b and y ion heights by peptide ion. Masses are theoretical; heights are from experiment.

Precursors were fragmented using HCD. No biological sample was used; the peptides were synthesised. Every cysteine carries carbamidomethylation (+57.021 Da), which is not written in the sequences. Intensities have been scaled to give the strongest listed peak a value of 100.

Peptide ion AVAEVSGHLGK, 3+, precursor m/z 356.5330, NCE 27
(147.113,5%) [y1]
(159.113,3%) [y3^2]
(171.113,41%) [b2]
(204.134,12%) [y2]
(227.642,1%) [y4^2]
(242.150,3%) [b3]
(299.669,8%) [y6^2]
(317.218,12%) [y3]
(349.203,21%) [y7^2]
(413.725,6%) [y8^2]
(449.243,18%) [y9^2]
(454.277,7%) [y4]
(498.777,1%) [y10^2]
(511.299,21%) [y5]
(598.331,100%) [y6]
(697.399,96%) [y7]
(751.373,2%) [b8]
(826.442,11%) [y8]
(897.479,4%) [y9]

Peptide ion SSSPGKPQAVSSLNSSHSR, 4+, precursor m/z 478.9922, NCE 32
(175.071,44%) [b2]
(175.119,16%) [y1]
(200.109,8%) [y3^2]
(243.625,6%) [y4^2]
(262.103,8%) [b3]
(262.151,16%) [y2]
(287.141,11%) [y5^2]
(344.162,21%) [y6^2]
(399.210,24%) [y3]
(400.704,17%) [y7^2]
(444.220,15%) [y8^2]
(457.232,17%) [y13^3]
(486.242,32%) [y4]
(487.736,40%) [y9^2]
(518.938,22%) [y15^3]
(537.270,9%) [y10^2]
(551.289,58%) [y16^3]
(557.280,7%) [b12^2]
(572.789,8%) [y11^2]
(573.274,64%) [y5]
(580.299,22%) [y17^3]
(636.818,6%) [y12^2]
(685.345,65%) [y13^2]
(687.317,100%) [y6]
(777.903,15%) [y15^2]
(800.401,17%) [y7]
(826.429,7%) [y16^2]
(840.421,6%) [b9]
(887.433,23%) [y8]
(974.465,55%) [y9]
(1073.533,8%) [y10]
(1144.571,9%) [y11]

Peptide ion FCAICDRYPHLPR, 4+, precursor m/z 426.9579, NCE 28
(175.119,14%) [y1]
(193.132,1%) [y3^2]
(261.661,2%) [y4^2]
(272.172,22%) [y2]
(308.106,10%) [b2]
(310.187,4%) [y5^2]
(313.515,6%) [y7^3]
(379.143,2%) [b3]
(385.256,19%) [y3]
(405.201,6%) [y9^3]
(440.859,2%) [b10^3]
(442.896,15%) [y10^3]
(462.197,2%) [b7^2]
(466.575,55%) [y11^3]
(469.770,17%) [y7^2]
(519.919,50%) [y12^3]
(522.315,9%) [y4]
(527.283,13%) [y8^2]
(543.728,3%) [b8^2]
(607.298,100%) [y9^2]
(619.367,6%) [y5]
(660.784,2%) [b10^2]
(663.840,51%) [y10^2]
(699.359,17%) [y11^2]
(782.431,2%) [y6]

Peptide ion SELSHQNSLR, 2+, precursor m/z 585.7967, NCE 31
(175.119,28%) [y1]
(217.082,95%) [b2]
(288.203,3%) [y2]
(330.166,22%) [b3]
(375.235,16%) [y3]
(377.701,74%) [y6^2]
(417.198,11%) [b4]
(421.217,75%) [y7^2]
(477.759,100%) [y8^2]
(489.278,33%) [y4]
(542.281,12%) [y9^2]
(554.257,21%) [b5]
(617.337,73%) [y5]
(682.315,15%) [b6]
(754.395,73%) [y6]
(796.358,3%) [b7]
(841.427,97%) [y7]
(883.390,4%) [b8]
(954.512,41%) [y8]
(996.474,4%) [b9]

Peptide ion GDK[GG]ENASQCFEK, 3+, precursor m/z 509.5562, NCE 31
(147.113,21%) [y1]
(173.056,11%) [b2]
(276.155,13%) [y2]
(292.131,4%) [y4^2]
(329.643,5%) [b5^2]
(356.160,7%) [y5^2]
(365.162,7%) [b6^2]
(399.676,11%) [y6^2]
(408.678,3%) [b7^2]
(415.194,12%) [b3]
(423.224,23%) [y3]
(435.195,3%) [y7^2]
(492.216,3%) [y8^2]
(544.236,14%) [b4]
(583.254,76%) [y4]
(658.279,23%) [b5]
(677.806,9%) [y10^2]
(711.313,65%) [y5]
(729.316,21%) [b6]
(798.345,100%) [y6]
(816.348,3%) [b7]
(869.382,17%) [y7]
(983.425,4%) [y8]

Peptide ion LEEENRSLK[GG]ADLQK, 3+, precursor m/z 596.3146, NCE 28
(147.113,3%) [y1]
(243.134,21%) [b2]
(275.171,2%) [y2]
(372.177,2%) [b3]
(388.255,5%) [y3]
(503.282,2%) [y4]
(574.320,6%) [y5]
(586.841,2%) [y9^2]
(607.312,2%) [b9^2]
(643.862,8%) [y10^2]
(700.344,2%) [b11^2]
(708.384,15%) [y11^2]
(772.905,100%) [y12^2]
(816.457,4%) [y6]
(837.426,53%) [y13^2]
(858.395,2%) [b7]
(971.479,3%) [b8]
(1399.681,1%) [b11]

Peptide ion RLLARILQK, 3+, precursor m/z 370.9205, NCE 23
(147.113,16%) [y1]
(270.192,2%) [b2]
(305.711,10%) [b5^2]
(362.253,11%) [b6^2]
(383.277,3%) [b3]
(388.255,2%) [y3]
(418.795,52%) [b7^2]
(454.314,1%) [b4]
(477.827,1%) [y8^2]
(482.824,100%) [b8^2]
(501.340,2%) [y4]

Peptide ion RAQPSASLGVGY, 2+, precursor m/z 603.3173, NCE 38
(182.081,57%) [y1]
(228.146,2%) [b2]
(239.103,49%) [y2]
(338.171,2%) [y3]
(349.683,6%) [b7^2]
(356.204,19%) [b3]
(434.735,2%) [b9^2]
(540.289,5%) [b5]
(611.326,14%) [b6]
(698.358,39%) [b7]
(811.442,11%) [b8]
(868.464,100%) [b9]
(967.532,10%) [b10]
(1024.553,8%) [b11]

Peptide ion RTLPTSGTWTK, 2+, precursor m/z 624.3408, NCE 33
(147.113,70%) [y1]
(248.160,100%) [y2]
(258.156,4%) [b2]
(371.240,30%) [b3]
(407.725,9%) [b8^2]
(434.240,26%) [y3]
(535.287,4%) [y4]
(569.341,13%) [b5]
(592.309,4%) [y5]
(656.373,13%) [b6]
(679.341,4%) [y6]
(713.394,30%) [b7]
(814.442,96%) [b8]
(877.441,17%) [y8]
(1000.521,48%) [b9]
(1101.569,22%) [b10]

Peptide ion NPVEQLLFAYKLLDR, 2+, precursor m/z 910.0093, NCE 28
(175.119,38%) [y1]
(212.103,38%) [b2]
(311.171,62%) [b3]
(403.230,12%) [y3]
(440.214,50%) [b4]
(516.314,25%) [y4]
(568.273,38%) [b5]
(644.409,25%) [y5]
(681.357,62%) [b6]
(754.927,12%) [y12^2]
(794.441,38%) [b7]
(804.461,25%) [y13^2]
(807.472,38%) [y6]
(852.988,75%) [y14^2]
(878.509,62%) [y7]
(1025.578,100%) [y8]
(1138.662,88%) [y9]
(1251.746,50%) [y10]
(1379.805,38%) [y11]
(1508.847,62%) [y12]

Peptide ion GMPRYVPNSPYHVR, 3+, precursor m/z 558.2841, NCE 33
(175.119,22%) [y1]
(189.069,8%) [b2]
(206.127,6%) [y3^2]
(274.187,10%) [y2]
(287.658,3%) [y4^2]
(336.185,39%) [y5^2]
(352.681,4%) [b6^2]
(379.701,12%) [y6^2]
(401.207,13%) [b7^2]
(411.246,30%) [y3]
(436.722,1%) [y7^2]
(442.223,6%) [b4]
(458.229,4%) [b8^2]
(485.249,13%) [y8^2]
(501.745,4%) [b9^2]
(550.271,13%) [b10^2]
(574.310,36%) [y4]
(605.286,16%) [b5]
(671.362,100%) [y5]
(704.355,65%) [b6]
(742.891,50%) [y12^2]
(758.394,28%) [y6]
(872.437,19%) [y7]
(915.451,24%) [b8]
(969.490,18%) [y8]
(1002.483,10%) [b9]
(1262.599,1%) [b11]

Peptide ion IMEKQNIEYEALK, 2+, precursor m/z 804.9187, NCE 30
(147.113,46%) [y1]
(245.132,58%) [b2]
(260.197,38%) [y2]
(331.234,46%) [y3]
(374.174,25%) [b3]
(460.277,25%) [y4]
(493.752,8%) [b8^2]
(502.269,17%) [b4]
(575.284,8%) [b9^2]
(618.335,88%) [y10^2]
(623.340,42%) [y5]
(630.328,33%) [b5]
(639.805,25%) [b10^2]
(675.324,12%) [b11^2]
(682.856,75%) [y11^2]
(744.371,21%) [b6]
(748.377,92%) [y12^2]
(752.383,58%) [y6]
(857.455,21%) [b7]
(865.467,33%) [y7]
(979.509,96%) [y8]
(986.498,29%) [b8]
(1107.568,100%) [y9]
(1149.561,8%) [b9]
(1235.663,38%) [y10]
(1278.604,8%) [b10]
(1349.641,21%) [b11]
(1364.706,42%) [y11]
(1462.725,8%) [b12]

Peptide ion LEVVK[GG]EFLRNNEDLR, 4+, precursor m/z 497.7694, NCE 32
(175.119,12%) [y1]
(243.134,54%) [b2]
(288.203,100%) [y2]
(342.202,19%) [b3]
(403.230,10%) [y3]
(441.271,9%) [b4]
(458.733,5%) [y7^2]
(515.275,26%) [y8^2]
(516.602,8%) [y11^3]
(532.273,4%) [y4]
(549.625,7%) [y12^3]
(582.648,5%) [y13^3]
(588.810,45%) [y9^2]
(653.331,68%) [y10^2]
(760.358,4%) [y6]
(774.400,46%) [y11^2]
(823.934,27%) [y12^2]

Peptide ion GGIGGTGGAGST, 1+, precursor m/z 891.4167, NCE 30
(207.098,14%) [y2]
(264.119,11%) [y3]
(285.156,14%) [b4]
(335.156,11%) [y4]
(342.177,8%) [b5]
(392.178,27%) [y5]
(443.225,32%) [b6]
(449.199,100%) [y6]
(500.246,22%) [b7]
(550.247,59%) [y7]
(557.268,27%) [b8]
(607.268,49%) [y8]
(628.305,76%) [b9]
(664.290,92%) [y9]
(685.326,41%) [b10]
(772.358,43%) [b11]
(777.374,38%) [y10]